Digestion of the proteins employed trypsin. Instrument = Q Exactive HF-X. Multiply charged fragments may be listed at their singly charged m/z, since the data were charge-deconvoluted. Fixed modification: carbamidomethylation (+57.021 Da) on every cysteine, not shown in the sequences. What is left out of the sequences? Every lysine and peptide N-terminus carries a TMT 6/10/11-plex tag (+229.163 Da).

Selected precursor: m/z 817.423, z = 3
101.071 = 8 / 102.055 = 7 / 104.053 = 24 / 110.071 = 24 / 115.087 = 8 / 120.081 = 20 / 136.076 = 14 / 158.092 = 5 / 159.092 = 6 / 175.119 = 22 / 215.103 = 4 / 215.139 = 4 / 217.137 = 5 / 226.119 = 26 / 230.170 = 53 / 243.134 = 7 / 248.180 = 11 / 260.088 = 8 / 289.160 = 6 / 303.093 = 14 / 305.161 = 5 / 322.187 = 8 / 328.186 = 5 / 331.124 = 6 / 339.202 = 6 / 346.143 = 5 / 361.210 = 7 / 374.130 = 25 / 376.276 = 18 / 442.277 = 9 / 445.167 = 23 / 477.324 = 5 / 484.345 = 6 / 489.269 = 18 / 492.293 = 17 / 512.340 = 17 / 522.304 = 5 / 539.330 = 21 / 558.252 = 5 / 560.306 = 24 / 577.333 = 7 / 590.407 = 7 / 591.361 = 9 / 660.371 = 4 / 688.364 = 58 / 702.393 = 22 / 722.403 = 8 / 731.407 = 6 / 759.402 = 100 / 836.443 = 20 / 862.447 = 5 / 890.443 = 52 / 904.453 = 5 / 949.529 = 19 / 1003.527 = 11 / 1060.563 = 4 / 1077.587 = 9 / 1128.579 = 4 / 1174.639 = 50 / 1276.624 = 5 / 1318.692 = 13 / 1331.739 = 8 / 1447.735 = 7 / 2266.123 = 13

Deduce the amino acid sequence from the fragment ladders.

The neutral mass calculated from the precursor m/z 817.423 and charge 3+ is 2449.247 Da.

Reading from the C-terminal end, the y series starts at water plus a proton (19.018):
y1 175.119: +156.101 = R
y2 322.187: +147.068 = F
y4 492.293: +170.106 = possibly A + V, or G + L/I
y5 591.361: +99.068 = V
y6 722.403: +131.042 = M
y7 836.443: +114.040 = N
y8 949.529: +113.086 = L/I
y9 1077.587: +128.058 = Q
y10 1174.639: +97.052 = P
y12 1318.692: +144.053 = possibly G + S
y13 1447.735: +129.043 = E
The whole peptide (MH+) lies 1002.52 above the last y ion, matching unidentified residues

The b-ion series, read from the N-terminus, with a start of 1.007 (one proton):
b1 361.210: +360.203 = M with the terminal +229.16
b2 489.269: +128.059 = Q
b3 560.306: +71.037 = A
b4 688.364: +128.058 = Q
b5 759.402: +71.038 = A
b6 890.443: +131.041 = M
b7 1003.527: +113.084 = L/I
b ion 1276.624: +273.097 = possibly C(+57.02) + L/I, or S + W

Reading, N- to C-terminus: MQAQAMLE(144.053 Da)PQLNMV(170.106 Da)FR (unresolved stretches are given as masses). L stands for leucine or isoleucine, which have the same mass.

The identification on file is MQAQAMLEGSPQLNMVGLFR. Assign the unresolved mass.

144.053: GS, 144.053 by calculation
170.106: GL, 170.106 by calculation
Its calculated mass is 2449.248 Da, and the precursor gives 2449.247.

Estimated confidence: confident
Annotation: imm Q (101.071); imm E (102.055); imm M (104.053); imm F (120.081); y1-NH3 (158.092); y1 (175.119); internal LE-CO (215.139); internal PQ (226.119); intact tag (230.170); internal LE (243.134); y2-NH3 (305.161); y2 (322.187); internal PQL (339.202); b1 (361.210); b2 (489.269); y4 (492.293); b3 (560.306); y5 (591.361); a4 (660.371); b4 (688.364); y6 (722.403); a5 (731.407); b5 (759.402); y7 (836.443); a6 (862.447); b6 (890.443); y8 (949.529); b7 (1003.527); y9-NH3 (1060.563); y9 (1077.587); y10 (1174.639); b10 (1276.624); y12 (1318.692); y13 (1447.735)